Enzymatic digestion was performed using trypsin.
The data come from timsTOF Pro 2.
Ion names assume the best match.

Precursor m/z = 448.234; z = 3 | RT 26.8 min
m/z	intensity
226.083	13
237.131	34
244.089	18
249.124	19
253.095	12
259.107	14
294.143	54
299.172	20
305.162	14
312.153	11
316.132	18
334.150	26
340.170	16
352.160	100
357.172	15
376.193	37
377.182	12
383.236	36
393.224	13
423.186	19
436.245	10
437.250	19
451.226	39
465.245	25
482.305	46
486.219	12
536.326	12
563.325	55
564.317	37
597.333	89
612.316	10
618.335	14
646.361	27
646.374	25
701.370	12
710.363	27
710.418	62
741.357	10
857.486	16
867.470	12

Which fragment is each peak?
y3 +HVK at 383.236, y4 +V at 482.305, y5 +D at 597.333, y5++ at 299.172, y6 +I at 710.418, y7 +F at 857.486, b2 +EN at 244.089, b3 +L at 357.172, b4 +E at 486.219, b2-H2O at 226.083, internal DVH at 352.160, internal DVHV at 451.226, internal IDVH at 465.245

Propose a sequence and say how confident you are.
ENLEFIDVHVK, 0.99